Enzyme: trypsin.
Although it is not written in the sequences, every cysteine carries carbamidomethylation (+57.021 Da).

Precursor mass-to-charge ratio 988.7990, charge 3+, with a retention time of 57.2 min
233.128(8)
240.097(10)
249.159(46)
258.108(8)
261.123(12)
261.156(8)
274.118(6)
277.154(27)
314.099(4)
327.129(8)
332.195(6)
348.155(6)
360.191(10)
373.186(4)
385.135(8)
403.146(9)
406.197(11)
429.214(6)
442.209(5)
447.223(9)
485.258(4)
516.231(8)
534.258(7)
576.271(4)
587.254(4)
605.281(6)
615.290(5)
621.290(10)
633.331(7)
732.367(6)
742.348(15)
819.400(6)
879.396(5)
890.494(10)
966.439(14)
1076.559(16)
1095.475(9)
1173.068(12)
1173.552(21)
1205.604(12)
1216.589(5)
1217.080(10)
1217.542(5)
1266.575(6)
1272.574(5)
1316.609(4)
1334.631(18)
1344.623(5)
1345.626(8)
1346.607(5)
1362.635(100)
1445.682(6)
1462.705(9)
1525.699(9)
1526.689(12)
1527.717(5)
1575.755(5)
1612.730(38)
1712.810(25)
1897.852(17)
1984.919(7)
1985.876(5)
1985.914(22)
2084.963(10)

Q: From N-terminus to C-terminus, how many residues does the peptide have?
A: Its length is 26 residues.

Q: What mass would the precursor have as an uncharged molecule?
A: The value is 2963.375 Da, the product of (m/z − 1.00728) and 3.

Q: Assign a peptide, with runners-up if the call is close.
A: {"YLEQSPYVSWVSYPGLESHGSHENAK": "secure, 99%"}

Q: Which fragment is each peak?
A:
332.195,y3
742.348,y7
879.396,y8
966.439,y9
1095.475,y10
1362.635,y13
1525.699,y14
1612.730,y15
1897.852,y17
1984.919,y18
1344.623,y24^2
277.154,b2
406.197,b3
534.258,b4
621.290,b5
1345.626,y13-17
1334.631,b11-18
249.159,a2
233.128,int PY-28
240.097,int EQ-18
258.108,int EQ
261.123,int PY
274.118,int SW
348.155,int SPY
360.191,int PYV
373.186,int VSW
447.223,int SPYV
732.367,int PYVSWV

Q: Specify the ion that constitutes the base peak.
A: The peak at m/z 1362.635 comes from y13, that is, the last 13 residues (PGLESHGSHENAK), charge 1+.

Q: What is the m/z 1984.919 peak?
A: m/z 1984.919 is identified as y18, representing the last 18 residues (SWVSYPGLESHGSHENAK), charge 1+.

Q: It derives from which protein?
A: O-acetylhomoserine aminocarboxypropyltransferase (SMACR_02379, A0A8S8ZSU4), residues 307 to 332.